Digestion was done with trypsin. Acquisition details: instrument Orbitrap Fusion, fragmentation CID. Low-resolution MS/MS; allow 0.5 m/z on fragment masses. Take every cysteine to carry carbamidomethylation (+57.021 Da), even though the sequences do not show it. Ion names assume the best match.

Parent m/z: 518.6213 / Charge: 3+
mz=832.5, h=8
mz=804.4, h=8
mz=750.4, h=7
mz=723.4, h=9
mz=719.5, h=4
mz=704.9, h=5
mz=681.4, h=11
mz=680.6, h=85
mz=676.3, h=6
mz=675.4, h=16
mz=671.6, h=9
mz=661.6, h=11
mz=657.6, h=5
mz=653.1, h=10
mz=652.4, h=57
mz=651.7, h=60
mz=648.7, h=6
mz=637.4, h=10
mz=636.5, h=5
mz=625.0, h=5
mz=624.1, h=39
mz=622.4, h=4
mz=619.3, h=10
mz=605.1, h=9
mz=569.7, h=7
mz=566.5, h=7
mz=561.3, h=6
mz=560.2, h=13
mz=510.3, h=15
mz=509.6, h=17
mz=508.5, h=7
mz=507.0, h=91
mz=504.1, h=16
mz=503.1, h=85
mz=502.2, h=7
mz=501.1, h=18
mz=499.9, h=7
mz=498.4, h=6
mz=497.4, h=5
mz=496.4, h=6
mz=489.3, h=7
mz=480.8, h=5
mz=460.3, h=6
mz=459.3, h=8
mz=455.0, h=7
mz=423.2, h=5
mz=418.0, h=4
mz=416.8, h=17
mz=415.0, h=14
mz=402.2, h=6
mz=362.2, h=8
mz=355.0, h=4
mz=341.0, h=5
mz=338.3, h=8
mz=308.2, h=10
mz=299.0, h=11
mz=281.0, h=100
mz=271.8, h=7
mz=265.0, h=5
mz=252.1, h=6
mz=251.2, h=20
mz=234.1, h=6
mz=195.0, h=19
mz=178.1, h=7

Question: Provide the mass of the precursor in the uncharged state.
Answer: It comes to 1552.842 Da, via (m/z − 1.00728) × 3.

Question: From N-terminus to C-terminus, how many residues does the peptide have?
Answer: 14 residues in total.

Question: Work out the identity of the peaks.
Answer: [(402.2, "y3"), (503.1, "y4"), (560.2, "y5"), (281.0, "y5++"), (675.4, "y6"), (804.4, "y7"), (459.3, "y8++"), (509.6, "y9++"), (624.1, "y11++"), (680.6, "y12++"), (195.0, "b2"), (308.2, "b3"), (423.2, "b4"), (637.4, "b6"), (750.4, "b7"), (619.3, "b6-H2O"), (504.1, "y4 isotope"), (561.3, "y5 isotope"), (676.3, "y6 isotope")]

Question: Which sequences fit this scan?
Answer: GHLDITLEDGTVKR
Estimated probability: 99%

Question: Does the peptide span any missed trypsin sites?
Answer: After K13; 1 in total.